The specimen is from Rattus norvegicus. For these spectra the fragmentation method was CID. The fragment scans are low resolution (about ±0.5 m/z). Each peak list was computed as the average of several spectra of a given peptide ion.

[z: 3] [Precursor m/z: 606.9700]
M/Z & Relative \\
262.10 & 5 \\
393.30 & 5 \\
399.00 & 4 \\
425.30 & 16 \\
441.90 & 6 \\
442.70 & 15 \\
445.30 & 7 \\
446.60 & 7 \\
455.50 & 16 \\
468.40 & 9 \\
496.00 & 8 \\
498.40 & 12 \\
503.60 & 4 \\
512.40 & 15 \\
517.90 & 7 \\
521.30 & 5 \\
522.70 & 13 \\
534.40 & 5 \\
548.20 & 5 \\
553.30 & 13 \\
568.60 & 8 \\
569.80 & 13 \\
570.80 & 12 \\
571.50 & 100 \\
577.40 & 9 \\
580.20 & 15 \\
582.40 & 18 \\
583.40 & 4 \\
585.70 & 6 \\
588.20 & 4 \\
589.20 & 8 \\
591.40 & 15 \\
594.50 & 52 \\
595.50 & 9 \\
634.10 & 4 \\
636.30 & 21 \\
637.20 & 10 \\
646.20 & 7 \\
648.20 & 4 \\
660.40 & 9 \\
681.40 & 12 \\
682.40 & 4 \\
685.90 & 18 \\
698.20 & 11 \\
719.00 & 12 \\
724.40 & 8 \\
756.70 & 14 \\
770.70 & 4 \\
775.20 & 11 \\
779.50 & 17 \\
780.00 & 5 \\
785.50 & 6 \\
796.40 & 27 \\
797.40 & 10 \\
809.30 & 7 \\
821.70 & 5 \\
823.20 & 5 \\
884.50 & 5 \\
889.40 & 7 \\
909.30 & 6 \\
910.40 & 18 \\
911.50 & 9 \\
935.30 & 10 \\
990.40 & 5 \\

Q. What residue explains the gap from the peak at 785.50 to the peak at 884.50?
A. Between the peaks lies a gap of 99.00, matching valine (V), for which the residue mass is 99.07.

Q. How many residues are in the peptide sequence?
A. It contains 15 residues.

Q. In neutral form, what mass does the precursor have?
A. 1817.888 Da, found by subtracting 1.00728 from the m/z and multiplying the difference by 3.

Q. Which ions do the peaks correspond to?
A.
- 571.50: b10-H2O++
- 779.50: b13++
- 580.20: b10++
- 442.70: b8++
- 553.30: y9++
- 522.70: b9++
- 775.20: y6
- 935.30: y7
- 660.40: y5
- 468.40: y7++
- 517.90: y8++
- 785.50: b7
- 262.10: y2
- 393.30: b7++
- 884.50: b8

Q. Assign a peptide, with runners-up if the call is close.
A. LRPSFLAVC(cam)DPDWSR
Match confidence: almost certain, 99%

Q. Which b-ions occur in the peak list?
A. b7, b8, b9, b10 and b13.